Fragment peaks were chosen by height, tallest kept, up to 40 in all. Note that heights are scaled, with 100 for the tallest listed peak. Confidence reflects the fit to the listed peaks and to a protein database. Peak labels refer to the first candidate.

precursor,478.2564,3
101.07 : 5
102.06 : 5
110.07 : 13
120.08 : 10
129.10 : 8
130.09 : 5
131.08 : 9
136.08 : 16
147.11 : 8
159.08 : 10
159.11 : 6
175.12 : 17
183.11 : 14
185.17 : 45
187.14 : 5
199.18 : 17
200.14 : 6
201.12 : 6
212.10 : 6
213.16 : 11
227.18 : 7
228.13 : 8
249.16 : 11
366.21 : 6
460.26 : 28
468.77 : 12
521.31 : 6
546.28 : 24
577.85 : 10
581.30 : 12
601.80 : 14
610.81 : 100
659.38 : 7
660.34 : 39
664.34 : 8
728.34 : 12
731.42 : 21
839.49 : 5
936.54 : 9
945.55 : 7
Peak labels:
- 101.07: imm. Q
- 102.06: imm. E
- 120.08: imm. F
- 175.12: y1
- 185.17: a2
- 213.16: b2
- 460.26: y7^2
- 546.28: y9^2
- 601.80: y10-H2O^2
- 610.81: y10^2
- 660.34: y11^2
Peptide call: IVEGDAFQRLER
Reliability: 90%
Lower-ranked matches: none in contention
Modifications: none; Precursor error: +0.2 ppm; Intensity explained: 53%; Cleavages seen: 5 of 11; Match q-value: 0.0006; Neutral mass: 1431.747 Da; Stretches of unproven order: G4-D5, A6-E11

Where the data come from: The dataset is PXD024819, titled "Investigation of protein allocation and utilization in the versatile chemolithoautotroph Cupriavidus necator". Sample from Cupriavidus necator H16. The sample: strain: H16 (DSM 428); genome: GCA_000009285.2; material: whole cells; setting: chemostat steady state; medium: minimal medium, ammonium limitation (fructose carbon source); dilution rate: 0.25 per hour. The digest was prepared with trypsin. Fragmentation: HCD; instrument: Q Exactive HF.